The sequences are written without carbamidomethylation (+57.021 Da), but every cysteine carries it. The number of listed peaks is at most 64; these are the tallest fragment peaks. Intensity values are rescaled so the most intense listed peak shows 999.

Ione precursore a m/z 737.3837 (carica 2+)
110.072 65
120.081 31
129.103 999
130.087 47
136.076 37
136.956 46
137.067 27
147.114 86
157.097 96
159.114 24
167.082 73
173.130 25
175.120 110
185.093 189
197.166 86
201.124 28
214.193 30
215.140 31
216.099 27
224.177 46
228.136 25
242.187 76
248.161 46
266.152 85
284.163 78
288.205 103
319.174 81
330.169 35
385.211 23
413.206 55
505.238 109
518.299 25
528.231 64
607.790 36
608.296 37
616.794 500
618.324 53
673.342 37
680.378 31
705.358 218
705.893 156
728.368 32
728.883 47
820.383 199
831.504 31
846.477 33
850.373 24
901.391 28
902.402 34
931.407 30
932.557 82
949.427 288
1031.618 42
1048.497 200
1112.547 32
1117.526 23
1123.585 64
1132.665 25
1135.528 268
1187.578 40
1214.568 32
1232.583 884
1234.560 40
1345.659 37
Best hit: KIPSVEDSLGEGSR (99%)
Formula: C61H104N18O24; Precursor mass error: +3.9 ppm; Explained intensity: 61%; Bond coverage: 11 of 13; Protein: 182 kDa tankyrase-1-binding protein (TNKS1BP1, Q9C0C2); Position in protein: 1001-1014; Species: Homo sapiens; Neutral mass: 1472.753 Da; Stretches of unproven order: G10-E11, G12-S13
Peak labels:
- int. PS-CO, 157.10
- int. PS-H2O, 167.08
- int. SL-CO, 173.13
- y1+, 175.12
- int. PS, 185.09
- int. SL, 201.12
- a2+, 214.19
- b2-H2O+, 224.18
- b2+, 242.19
- int. PSV-H2O, 266.15
- int. PSV, 284.16
- y3+, 319.17
- b7++, 385.21
- int. PSVE, 413.21
- y5+, 505.24
- int. PSVED, 528.23
- y12-H2O++, 607.79
- y12-H2O++ isotope, 608.30
- y12++, 616.79
- y6+, 618.32
- y13++, 673.34
- y7+, 705.36
- y8+, 820.38
- y9+, 949.43
- y10+, 1048.50
- y11-H2O+, 1117.53
- y11+, 1135.53
- y12-H2O+, 1214.57
- y12+, 1232.58
- y13+, 1345.66

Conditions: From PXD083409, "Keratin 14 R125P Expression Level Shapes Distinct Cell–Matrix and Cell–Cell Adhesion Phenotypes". Sample: Homo sapiens. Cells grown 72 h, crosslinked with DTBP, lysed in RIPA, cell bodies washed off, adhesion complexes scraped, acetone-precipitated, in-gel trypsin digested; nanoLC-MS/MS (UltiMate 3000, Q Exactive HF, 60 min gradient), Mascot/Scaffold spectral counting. Sample details: material: integrin adhesion complexes from keratinocytes; time: 72 h culture; extract: DTBP-crosslinked integrin adhesion complex isolation, in-gel trypsin digestion. Digestion was done with trypsin. Instrument: Q Exactive HF.